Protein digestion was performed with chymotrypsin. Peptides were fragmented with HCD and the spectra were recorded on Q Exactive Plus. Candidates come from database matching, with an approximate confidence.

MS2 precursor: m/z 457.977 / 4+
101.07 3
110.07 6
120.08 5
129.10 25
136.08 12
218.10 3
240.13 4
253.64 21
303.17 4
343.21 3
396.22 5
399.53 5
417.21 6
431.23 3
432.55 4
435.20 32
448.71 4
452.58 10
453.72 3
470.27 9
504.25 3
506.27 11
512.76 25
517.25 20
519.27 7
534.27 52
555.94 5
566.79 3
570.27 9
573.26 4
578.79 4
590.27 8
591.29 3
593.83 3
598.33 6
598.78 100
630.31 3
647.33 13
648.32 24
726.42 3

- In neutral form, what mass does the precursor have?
  The calculation (m/z − 1.00728) × 4 returns 1827.879 Da.

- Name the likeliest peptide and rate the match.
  {"YRDVVGDKNRARGC(cam)Y": "99%"}

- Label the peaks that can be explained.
  448.71	y7++
512.76	y8++
570.27	y9++
598.78	y10++
399.53	y10+++
648.32	y11++
432.55	y11+++
555.94	y14+++
417.21	y14++++
435.20	b3
218.10	b3++
534.27	b4
504.25	y8-NH3++
590.27	y10-NH3++
506.27	a4
453.72	parent-NH3++++
136.08	imm. Y
Likely also present: ARLEQKQSRAW, charge 3, m/z 458.25; its peaks: b4 470.27, y4 519.27, b5 598.33, y5 647.33, b6 726.42